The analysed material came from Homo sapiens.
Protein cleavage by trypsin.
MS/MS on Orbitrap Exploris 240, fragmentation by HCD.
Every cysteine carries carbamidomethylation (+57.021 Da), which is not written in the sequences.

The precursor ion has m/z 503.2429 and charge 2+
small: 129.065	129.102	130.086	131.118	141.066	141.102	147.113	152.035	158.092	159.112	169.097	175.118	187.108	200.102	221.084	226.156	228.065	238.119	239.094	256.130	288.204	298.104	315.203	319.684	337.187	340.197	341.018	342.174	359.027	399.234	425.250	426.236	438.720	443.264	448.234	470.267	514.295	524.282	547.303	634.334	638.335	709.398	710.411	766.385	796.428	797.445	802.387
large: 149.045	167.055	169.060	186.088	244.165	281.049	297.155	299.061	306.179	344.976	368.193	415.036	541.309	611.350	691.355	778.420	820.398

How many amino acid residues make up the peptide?
9 residues long.

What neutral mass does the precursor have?
Applying (m/z − 1.00728) × 2 yields 1004.471 Da.

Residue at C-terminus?
Arginine [R].

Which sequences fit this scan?
  GQEGSVCLR, 0.99

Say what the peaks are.
a2 158.092
b2-NH3 169.060
y1 175.118
b2 186.088
y2 288.204
b3-NH3 298.104
y3 448.234
y4 547.303
y5 634.334
y6 691.355
y7-H2O 802.387
y7 820.398

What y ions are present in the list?
y1, y2, y3, y4, y5, y6 and y7.